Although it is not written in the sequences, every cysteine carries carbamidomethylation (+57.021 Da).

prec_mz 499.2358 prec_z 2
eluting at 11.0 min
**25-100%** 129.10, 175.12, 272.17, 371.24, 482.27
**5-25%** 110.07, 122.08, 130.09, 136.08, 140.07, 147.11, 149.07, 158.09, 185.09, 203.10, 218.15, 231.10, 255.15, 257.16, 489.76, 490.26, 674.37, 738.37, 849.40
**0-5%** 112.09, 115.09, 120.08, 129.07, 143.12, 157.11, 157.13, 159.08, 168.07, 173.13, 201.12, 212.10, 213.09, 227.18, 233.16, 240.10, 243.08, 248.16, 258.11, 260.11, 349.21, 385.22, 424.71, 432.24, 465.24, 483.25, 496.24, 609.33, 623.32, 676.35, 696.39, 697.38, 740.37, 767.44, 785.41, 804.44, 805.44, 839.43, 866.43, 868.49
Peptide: MQEIM[Oxidation]TTK, 90%
Formula: C40H72N10O15S2 | Calculated mass: 996.4620 Da | Intensity explained: 22% | Cleavages seen: 7 of 7 | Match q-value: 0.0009 | Order not shown by the fragments: none
Fragment matches: 129.10: y1-18; 147.11: y1; 738.37: y6; 130.09: y1-17; 674.37: y6-64; 849.40: y7-17; 260.11: b2; 424.71: y7-18(2+); 609.33: y5; 496.24: y4; 866.43: y7; 432.24: y4-64; 243.08: b2-17; 349.21: y3; 248.16: y2

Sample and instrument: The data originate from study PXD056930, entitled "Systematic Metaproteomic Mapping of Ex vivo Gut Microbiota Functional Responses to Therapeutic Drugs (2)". Conditions of this sample: organism: human gut metagenome; material: feces (ex vivo cultured gut microbiota). Proteins were cut into peptides with trypsin. Acquisition: HCD on Orbitrap Exploris 480.